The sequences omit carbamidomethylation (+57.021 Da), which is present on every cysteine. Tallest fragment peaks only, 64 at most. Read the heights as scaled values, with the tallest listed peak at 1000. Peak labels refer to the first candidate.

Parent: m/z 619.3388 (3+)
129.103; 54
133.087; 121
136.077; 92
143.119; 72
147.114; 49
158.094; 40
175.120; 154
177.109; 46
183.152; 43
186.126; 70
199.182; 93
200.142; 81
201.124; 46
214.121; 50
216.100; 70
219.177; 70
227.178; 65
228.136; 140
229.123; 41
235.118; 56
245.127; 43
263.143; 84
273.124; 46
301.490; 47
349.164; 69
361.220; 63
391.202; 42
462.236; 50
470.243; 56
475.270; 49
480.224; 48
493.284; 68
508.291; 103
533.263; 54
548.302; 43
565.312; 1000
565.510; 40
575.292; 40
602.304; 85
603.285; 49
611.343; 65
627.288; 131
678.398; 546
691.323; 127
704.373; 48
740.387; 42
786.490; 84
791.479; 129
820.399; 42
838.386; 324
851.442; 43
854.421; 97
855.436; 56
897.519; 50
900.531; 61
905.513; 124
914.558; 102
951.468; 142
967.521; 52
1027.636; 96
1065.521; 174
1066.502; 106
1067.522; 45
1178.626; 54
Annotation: 175.120 (y1) | 361.220 (y3) | 508.291 (y4) | 565.312 (y5) | 678.398 (y6) | 791.479 (y7) | 905.513 (y8) | 349.164 (b3) | 691.323 (b7) | 838.386 (b8) | 951.468 (b9) | 1065.521 (b10) | 533.263 (b10++) | 158.094 (y1-NH3) | 245.127 (y2-NH3) | 199.182 (int LI-CO) | 200.142 (int LN-CO) | 227.178 (int LI) | 228.136 (int LN) | 391.202 (int GFVS)
Match: NPHPSSAFLNLIGFVSR
Probability correct: 0.99
Modified residues: none; Molecular formula: C85H130N24O23; Monoisotopic mass: 1854.9741 Da; Backbone bonds with an ion: 10 of 16; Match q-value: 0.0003; From protein: Biliverdin reductase A (BLVRA, P53004); Position in protein: 29-45; Order taken from the database: N1-H3, P4-A7, V15-S16

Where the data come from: Taxonomy: Homo sapiens. The sample: material: kidney biopsy, formalin-fixed paraffin-embedded; clinical group: focal segmental glomerulosclerosis (children). Digestion was done with trypsin. Recorded with HCD fragmentation (instrument: Q Exactive HF).